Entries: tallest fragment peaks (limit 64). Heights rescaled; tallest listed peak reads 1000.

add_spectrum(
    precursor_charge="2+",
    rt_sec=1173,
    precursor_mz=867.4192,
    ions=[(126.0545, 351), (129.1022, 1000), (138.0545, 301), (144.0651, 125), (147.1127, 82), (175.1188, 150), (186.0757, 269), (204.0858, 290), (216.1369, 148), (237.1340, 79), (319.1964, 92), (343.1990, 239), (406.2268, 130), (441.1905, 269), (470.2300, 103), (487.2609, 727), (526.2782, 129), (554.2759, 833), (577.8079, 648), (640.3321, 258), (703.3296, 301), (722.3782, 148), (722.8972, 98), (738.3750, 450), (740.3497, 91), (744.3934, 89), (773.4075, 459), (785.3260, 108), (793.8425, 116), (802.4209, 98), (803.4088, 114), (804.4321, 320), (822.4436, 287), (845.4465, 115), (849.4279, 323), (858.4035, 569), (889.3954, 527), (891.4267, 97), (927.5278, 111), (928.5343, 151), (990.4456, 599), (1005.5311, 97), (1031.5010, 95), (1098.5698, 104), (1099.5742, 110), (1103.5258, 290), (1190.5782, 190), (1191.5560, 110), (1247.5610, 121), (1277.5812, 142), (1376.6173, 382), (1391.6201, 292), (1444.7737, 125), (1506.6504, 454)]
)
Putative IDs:
1) KVDNSSLTGESEPQSR 99%
Elemental formula: C69H116N22O30; Precursor mass error: +0.6 ppm; Matched intensity: 36%; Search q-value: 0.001; Precursor neutral mass: 1732.824 Da; Residues whose order the peaks leave open: K1-V2, G9-E10, S11-E12, P13-S15
Peaks accounted for:
y(1): 175.1188
b(3): 343.1990
y(4)-NH3: 470.2300
y(4): 487.2609
y(6): 703.3296
b(7): 744.3934
b(8): 845.4465
precursor-H2O++: 858.4035
y(8): 889.3954
y(9): 990.4456
b(10): 1031.5010
y(10): 1103.5258
y(11): 1190.5782
b(12): 1247.5610
y(12): 1277.5812
y(13): 1391.6201
y(14): 1506.6504

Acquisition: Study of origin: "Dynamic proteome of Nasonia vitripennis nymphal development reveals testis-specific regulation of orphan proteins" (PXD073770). The material is from Nasonia vitripennis. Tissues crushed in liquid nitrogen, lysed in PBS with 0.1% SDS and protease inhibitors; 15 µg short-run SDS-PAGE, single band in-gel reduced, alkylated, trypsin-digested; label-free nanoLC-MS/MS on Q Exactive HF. Protease for the digest: trypsin. The instrument was Q Exactive HF.